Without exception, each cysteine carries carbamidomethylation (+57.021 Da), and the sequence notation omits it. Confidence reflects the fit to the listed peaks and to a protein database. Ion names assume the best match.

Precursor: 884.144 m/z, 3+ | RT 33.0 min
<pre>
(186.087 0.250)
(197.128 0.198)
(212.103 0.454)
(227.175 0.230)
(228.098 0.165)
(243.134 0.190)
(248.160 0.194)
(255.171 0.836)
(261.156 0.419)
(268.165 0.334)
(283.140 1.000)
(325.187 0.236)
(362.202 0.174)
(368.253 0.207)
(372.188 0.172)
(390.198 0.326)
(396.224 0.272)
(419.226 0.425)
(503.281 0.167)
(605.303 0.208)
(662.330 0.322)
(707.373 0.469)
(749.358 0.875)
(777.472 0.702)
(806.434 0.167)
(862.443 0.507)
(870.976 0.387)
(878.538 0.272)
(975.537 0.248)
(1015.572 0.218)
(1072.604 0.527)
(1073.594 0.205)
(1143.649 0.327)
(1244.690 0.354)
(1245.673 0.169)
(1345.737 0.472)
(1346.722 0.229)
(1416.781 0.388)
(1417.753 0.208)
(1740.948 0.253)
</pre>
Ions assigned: internal ANP (283.14), b2+ (255.17), y7+ (777.47), y10+ (1072.60), y13+ (1345.74), b6-H2O+ (707.37), y14+ (1416.78), y17++ (870.98), y12+ (1244.69), y11+ (1143.65), internal PNLA (396.22), y17+ (1740.95), internal PNL (325.19), a2+ (227.18), y9+ (1015.57), b3+ (368.25)
Match: [Formyl]-LLLENNANPNLATTAGHTPLHIAAR
Match confidence: outside chance, 35%
Other contenders: none

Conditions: Digestion: trypsin. Fragmentation by HCD; spectra measured on Q Exactive HF.